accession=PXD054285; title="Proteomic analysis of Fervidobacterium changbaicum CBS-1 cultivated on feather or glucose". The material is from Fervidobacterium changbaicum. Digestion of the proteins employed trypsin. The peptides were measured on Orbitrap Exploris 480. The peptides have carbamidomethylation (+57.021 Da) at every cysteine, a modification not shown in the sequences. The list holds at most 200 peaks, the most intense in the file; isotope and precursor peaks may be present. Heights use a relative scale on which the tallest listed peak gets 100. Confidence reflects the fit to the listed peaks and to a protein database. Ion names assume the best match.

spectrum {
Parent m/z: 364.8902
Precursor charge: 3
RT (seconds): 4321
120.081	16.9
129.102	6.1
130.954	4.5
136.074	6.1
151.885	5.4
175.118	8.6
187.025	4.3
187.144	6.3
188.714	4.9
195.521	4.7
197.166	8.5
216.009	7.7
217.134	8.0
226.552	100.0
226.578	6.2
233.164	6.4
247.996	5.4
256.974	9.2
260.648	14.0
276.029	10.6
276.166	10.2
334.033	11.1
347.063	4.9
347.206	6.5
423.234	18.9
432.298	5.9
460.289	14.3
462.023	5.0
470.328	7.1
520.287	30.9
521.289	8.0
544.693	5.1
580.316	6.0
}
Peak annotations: 175.118 is y1 +R, 423.234 is y3 +FT, 520.287 is y4 +P, 260.648 is y4++, 276.166 is b2 +KF, 347.206 is b3 +A, 460.289 is b4 +L, 432.298 is a4, 120.081 is imm. F, 521.289 is y4 isotope
Peptide: KFALLPFTR
Estimated probability: 99%
Other possibilities: none in contention
Modifications: none
Molecular formula: C54H85N13O11
Monoisotopic mass: 1091.6492 Da
Cleavages seen: 6 of 8
From protein: phosphoribosylamine--glycine ligase (CBS1_07395, A0ABX5QSS5)
Protein positions: 198-206
Taxon: Fervidobacterium changbaicum
Observed mass: 1091.649 Da
Stretches of unproven order: K1-F2, F7-T8